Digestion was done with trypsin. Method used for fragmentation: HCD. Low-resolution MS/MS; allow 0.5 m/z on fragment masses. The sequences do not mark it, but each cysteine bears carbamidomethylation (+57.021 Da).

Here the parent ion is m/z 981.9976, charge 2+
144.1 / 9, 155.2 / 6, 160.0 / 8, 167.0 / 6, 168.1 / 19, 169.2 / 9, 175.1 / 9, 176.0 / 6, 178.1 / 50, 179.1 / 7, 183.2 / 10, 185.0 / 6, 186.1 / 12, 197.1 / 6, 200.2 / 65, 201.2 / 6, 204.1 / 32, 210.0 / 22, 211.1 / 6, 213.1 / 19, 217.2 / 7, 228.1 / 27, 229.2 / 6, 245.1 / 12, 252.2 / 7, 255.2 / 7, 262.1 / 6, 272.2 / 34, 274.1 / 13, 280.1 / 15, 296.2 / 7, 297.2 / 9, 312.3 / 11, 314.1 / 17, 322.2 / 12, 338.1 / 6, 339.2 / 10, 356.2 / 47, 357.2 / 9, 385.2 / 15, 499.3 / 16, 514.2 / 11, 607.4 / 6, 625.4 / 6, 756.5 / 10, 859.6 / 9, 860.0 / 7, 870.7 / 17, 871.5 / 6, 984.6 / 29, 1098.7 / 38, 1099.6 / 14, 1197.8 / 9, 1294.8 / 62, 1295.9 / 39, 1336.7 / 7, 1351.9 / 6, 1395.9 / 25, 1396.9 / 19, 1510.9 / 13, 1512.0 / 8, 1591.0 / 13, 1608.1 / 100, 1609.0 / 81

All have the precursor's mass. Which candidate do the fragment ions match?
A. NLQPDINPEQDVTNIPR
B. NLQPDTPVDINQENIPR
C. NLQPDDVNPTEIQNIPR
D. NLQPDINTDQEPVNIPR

Answer: B

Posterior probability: 99%
Peak annotations:
y1	175.1
a2	200.2
b2	228.1
y2-NH3	255.2
y2	272.2
b3-H2O	338.1
b3-NH3	339.2
b3	356.2
b3+i	357.2
y3	385.2
y4	499.3
y6	756.5
y15-H2O²⁺	859.6
y7	870.7
y7+i	871.5
y9	1098.7
y9+i	1099.6
y10	1197.8
y11	1294.8
y11+i	1295.9
y12	1395.9
y12+i	1396.9
y13	1510.9
y13+i	1512.0
y14-NH3	1591.0
y14	1608.1
y14+i	1609.0